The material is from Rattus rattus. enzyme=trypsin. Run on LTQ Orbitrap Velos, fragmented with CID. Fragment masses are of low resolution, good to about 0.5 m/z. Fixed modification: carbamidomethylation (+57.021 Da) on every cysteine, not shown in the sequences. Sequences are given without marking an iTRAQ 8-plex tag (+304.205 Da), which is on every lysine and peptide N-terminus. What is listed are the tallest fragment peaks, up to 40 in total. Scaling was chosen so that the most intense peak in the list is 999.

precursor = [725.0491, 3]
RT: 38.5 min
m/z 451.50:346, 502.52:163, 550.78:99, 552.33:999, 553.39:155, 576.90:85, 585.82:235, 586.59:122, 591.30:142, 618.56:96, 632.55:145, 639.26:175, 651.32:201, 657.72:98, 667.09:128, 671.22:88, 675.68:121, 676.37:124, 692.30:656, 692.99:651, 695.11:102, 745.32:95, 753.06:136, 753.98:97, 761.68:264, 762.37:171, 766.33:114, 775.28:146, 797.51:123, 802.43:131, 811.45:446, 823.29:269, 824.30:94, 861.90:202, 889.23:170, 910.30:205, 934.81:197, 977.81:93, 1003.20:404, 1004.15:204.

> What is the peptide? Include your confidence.
1. DGNLANNPYSGDVTK (secure)

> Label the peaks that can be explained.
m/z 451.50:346 [y1], 502.52:163 [n/a], 550.78:99 [b8++], 552.33:999 [y2], 553.39:155 [y2 M+1], 576.90:85 [n/a], 585.82:235 [y8++], 586.59:122 [n/a], 591.30:142 [b3], 618.56:96 [n/a], 632.55:145 [n/a], 639.26:175 [n/a], 651.32:201 [y3], 657.72:98 [n/a], 667.09:128 [n/a], 671.22:88 [n/a], 675.68:121 [b10++], 676.37:124 [n/a], 692.30:656 [n/a], 692.99:651 [n/a], 695.11:102 [n/a], 745.32:95 [n/a], 753.06:136 [n/a], 753.98:97 [n/a], 761.68:264 [b12++], 762.37:171 [n/a], 766.33:114 [y4], 775.28:146 [b5], 797.51:123 [n/a], 802.43:131 [b13-H2O++], 811.45:446 [b13++], 823.29:269 [y5], 824.30:94 [y5 M+1], 861.90:202 [b14++], 889.23:170 [b6], 910.30:205 [y6], 934.81:197 [n/a], 977.81:93 [n/a], 1003.20:404 [b7], 1004.15:204 [b7 M+1].

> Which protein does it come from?
Ubiquitin-associated protein 2 (Ubap2, A0A0G2JYI7, Rattus norvegicus), residues 883 to 897.

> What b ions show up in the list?
b3, b5, b6, b7, b8, b10, b12, b13 and b14.

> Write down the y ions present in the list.
y1, y2, y3, y4, y5, y6 and y8.